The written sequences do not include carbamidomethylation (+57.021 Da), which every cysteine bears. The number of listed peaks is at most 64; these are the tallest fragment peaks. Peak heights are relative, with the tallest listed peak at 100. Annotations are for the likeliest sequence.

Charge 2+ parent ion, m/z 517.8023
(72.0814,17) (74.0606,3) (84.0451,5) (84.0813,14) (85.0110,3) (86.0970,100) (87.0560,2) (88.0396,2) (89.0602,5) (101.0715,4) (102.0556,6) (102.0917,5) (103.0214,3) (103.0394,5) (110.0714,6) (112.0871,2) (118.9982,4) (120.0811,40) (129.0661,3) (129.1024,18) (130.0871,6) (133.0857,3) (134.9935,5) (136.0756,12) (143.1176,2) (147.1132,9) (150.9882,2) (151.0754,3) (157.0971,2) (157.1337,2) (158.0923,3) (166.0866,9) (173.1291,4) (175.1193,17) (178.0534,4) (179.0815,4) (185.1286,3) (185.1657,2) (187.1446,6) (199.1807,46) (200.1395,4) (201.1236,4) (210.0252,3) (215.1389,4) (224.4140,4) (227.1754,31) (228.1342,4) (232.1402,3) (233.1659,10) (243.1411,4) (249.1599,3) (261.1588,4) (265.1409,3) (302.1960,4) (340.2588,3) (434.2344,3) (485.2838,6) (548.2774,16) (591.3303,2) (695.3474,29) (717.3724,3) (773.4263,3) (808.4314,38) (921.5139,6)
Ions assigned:
y1: 175.1193
y2: 232.1402
y4: 434.2344
y5: 548.2774
y6: 695.3474
y7: 808.4314
y8: 921.5139
b2: 227.1754
b3: 340.2588
y1-NH3: 158.0923
a2: 199.1807
internal LF-CO: 233.1659
internal LF: 261.1588
imm(T): 74.0606
imm(L/I): 86.0970
imm(N): 87.0560
imm(R-NH3): 112.0871
imm(F): 120.0811
ID: ILLFNTTGR, 0.99
Modified residues: none
Formula: C47H79N13O13
Theoretical neutral mass: 1033.5920 Da
Matched intensity: 61%
Source protein: E3 ubiquitin-protein ligase PEP5 (PEP5, P12868)
Residues: 199-207
Species: Saccharomyces cerevisiae
Neutral mass: 1033.590 Da

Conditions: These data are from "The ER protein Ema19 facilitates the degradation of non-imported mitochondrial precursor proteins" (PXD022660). The study's record names Chlamydomonas reinhardtii and Saccharomyces cerevisiae. The sample: material: cell lysate; medium: full medium with 2% glucose; extract: GFP-Trap co-immunoprecipitation, on-bead tryptic digest. Cleavage enzyme: trypsin. MS used: Q Exactive HF. Peaks come from MaxQuant's processed lists, in which most multiply charged fragments are given as 1+.